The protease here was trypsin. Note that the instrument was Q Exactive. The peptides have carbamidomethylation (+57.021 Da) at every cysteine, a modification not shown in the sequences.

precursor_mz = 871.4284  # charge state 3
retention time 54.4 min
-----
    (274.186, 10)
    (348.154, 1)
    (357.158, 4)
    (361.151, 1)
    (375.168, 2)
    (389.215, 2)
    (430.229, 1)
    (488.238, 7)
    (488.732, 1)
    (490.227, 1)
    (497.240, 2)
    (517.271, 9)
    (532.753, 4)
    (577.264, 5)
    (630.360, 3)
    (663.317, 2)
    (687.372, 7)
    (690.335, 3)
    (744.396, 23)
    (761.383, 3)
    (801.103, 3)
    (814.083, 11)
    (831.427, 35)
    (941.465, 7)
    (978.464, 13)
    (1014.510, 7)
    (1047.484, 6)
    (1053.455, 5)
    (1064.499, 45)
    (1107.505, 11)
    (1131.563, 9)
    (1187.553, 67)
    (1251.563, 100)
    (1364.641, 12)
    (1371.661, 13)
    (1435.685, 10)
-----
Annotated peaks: 274.19 = y2, 348.15 = SPY internal, 357.16 = b3-H2O, 361.15 = CIS internal, 375.17 = b3, 389.22 = y3, 490.23 = PYSAA internal, 517.27 = y4, 630.36 = y5, 687.37 = y6, 744.40 = y7, 831.43 = y8, 978.46 = y9, 1064.50 = b10, 1107.51 = y10, 1187.55 = y12-CH4SO, 1251.56 = y12, 1364.64 = y13, 1435.69 = y14
Ranked matches:
  LTCISPYSAAIALGSEM(ox)SGGIQDVR (0.99)
Molecular formula: C110H182N30O39S2; Monoisotopic mass: 2611.2622 Da; Error: +0.5 ppm; Cleavages seen: 14 of 24; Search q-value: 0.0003; Precursor neutral mass: 2611.263 Da